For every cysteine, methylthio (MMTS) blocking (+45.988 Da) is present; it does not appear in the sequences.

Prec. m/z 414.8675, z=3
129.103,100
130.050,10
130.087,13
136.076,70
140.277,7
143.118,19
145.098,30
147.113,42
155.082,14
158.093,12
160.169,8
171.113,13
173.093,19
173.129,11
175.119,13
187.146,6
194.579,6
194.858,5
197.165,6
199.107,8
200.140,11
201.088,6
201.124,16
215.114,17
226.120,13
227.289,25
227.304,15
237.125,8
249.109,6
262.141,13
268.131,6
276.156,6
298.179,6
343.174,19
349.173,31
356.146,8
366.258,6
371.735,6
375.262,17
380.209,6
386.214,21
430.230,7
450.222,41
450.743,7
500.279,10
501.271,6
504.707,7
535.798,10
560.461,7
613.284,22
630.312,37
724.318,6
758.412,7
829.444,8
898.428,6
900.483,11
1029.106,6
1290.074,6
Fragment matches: 147.11 y1, 262.14 y2, 349.17 y3, 450.22 y4, 613.28 y5, 200.14 b2, 430.23 b4, 501.27 b5, 630.31 b6, 129.10 y1-H2O, 130.09 y1-NH3, 724.32 y6-H2O, 136.08 Imm-Y
Assignment: AKETAEYTSDK (99%)
PTMs: none
Elemental formula: C52H83N13O22
Calculated mass: 1241.5776 Da
Bond coverage: 8 of 10
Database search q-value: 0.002
Measured neutral mass: 1241.581 Da

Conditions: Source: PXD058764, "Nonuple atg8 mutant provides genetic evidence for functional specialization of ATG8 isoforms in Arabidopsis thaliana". Species sampled: Arabidopsis thaliana. The sample: strain: Col-0; material: seedlings, 7-day-old; extract: streptavidin pull-down of biotinylated proteins, on-bead trypsin digest. Cleaved with trypsin. Mass spectrometer: Orbitrap Exploris 480. Fragmentation method: HCD.